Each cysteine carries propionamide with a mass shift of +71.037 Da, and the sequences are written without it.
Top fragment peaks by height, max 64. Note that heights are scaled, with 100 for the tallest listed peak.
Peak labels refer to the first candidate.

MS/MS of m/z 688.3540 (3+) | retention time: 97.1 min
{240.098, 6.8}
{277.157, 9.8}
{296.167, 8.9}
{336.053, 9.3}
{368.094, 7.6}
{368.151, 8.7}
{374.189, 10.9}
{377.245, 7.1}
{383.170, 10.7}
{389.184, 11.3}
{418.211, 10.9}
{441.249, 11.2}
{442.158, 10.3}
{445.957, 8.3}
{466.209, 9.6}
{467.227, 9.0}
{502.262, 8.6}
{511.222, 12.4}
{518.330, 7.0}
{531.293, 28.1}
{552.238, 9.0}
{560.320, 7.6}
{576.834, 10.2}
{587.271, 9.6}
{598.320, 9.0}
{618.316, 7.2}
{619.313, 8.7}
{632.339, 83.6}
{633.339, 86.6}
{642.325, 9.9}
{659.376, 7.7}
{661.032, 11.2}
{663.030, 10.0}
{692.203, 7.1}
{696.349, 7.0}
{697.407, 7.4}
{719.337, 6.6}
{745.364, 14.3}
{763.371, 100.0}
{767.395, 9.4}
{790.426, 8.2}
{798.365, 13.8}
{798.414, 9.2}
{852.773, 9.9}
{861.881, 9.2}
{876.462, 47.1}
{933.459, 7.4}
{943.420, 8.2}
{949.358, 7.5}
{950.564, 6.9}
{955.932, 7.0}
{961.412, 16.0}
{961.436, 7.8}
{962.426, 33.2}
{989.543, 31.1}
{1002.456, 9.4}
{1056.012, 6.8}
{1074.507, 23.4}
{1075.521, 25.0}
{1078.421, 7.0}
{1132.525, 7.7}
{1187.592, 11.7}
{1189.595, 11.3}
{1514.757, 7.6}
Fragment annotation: 240.098 [b2] | 277.157 [internal-YI] | 418.211 [y3] | 442.158 [b4] | 531.293 [y4] | 632.339 [y5] | 633.339 [y10^2+] | 642.325 [b11-17^2+] | 697.407 [y11^2+] | 745.364 [y6-18] | 763.371 [y6] | 798.365 [b7] | 876.462 [y7] | 943.420 [b8-18] | 961.436 [b8] | 989.543 [y8] | 1074.507 [b9] | 1187.592 [b10] | 1514.757 [b13-18]
Proposed peptide: [Gln->pyro-Glu]-QQSDLDKYIILMTLQDR
Estimated probability: 99%
Formula: C90H147N23O30S; Calculated mass: 2062.0405 Da; Error: -0.2 ppm; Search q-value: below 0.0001; From protein: NADP-dependent malic enzyme, mitochondrial (ME3, Q16798); Location: 100-116; Taxon: Homo sapiens; Neutral mass: 2062.040 Da

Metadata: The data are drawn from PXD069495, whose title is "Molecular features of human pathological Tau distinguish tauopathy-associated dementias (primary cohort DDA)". The sample material stems from Homo sapiens. Conditions of this sample: material: cerebral cortex; clinical group: Alzheimer disease; extract: sarkosyl-insoluble fraction. Enzyme: trypsin. The instrument was timsTOF Pro.